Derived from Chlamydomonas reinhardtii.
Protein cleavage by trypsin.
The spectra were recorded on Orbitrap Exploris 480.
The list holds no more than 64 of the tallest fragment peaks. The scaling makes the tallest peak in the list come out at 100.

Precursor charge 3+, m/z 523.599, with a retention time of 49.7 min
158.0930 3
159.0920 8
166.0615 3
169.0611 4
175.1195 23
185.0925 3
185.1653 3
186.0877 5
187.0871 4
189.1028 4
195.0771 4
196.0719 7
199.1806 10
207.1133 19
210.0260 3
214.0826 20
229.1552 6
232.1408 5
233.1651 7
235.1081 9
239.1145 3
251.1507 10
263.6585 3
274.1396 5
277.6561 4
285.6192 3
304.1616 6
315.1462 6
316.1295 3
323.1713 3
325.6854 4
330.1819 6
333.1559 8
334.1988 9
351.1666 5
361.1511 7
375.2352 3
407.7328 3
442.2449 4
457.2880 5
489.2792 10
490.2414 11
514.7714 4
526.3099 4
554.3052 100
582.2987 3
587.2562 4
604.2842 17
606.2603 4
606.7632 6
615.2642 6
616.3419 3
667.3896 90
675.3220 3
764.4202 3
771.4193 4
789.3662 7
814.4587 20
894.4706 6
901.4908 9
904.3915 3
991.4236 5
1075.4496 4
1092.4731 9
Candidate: ILLHTSDGGANWER - 0.99
Mods: none | Matched intensity: 23% | Backbone bonds with an ion: 10 of 13 | Source protein: Photosystem II stability/assembly factor (CHLRE_06g273700v5, A0A2K3DNI1) | Position in protein: 159-172 | Taxon: Chlamydomonas reinhardtii | Observed mass: 1567.775 Da | Cleavage: one end was not made by the enzyme | Stretches of unproven order: none
Interpreted peaks: 158.0930 -> y1-NH3, 159.0920 -> immonium W, 175.1195 -> y1, 186.0877 -> int(GGA), 199.1806 -> a2, 304.1616 -> y2, 490.2414 -> y3, 587.2562 -> y4-NH3, 604.2842 -> y4, 606.2603 -> y11-H2O++, 615.2642 -> y11++, 675.3220 -> y5, 789.3662 -> y7, 894.4706 -> b9, 904.3915 -> y8, 991.4236 -> y9, 1075.4496 -> y10-NH3, 1092.4731 -> y10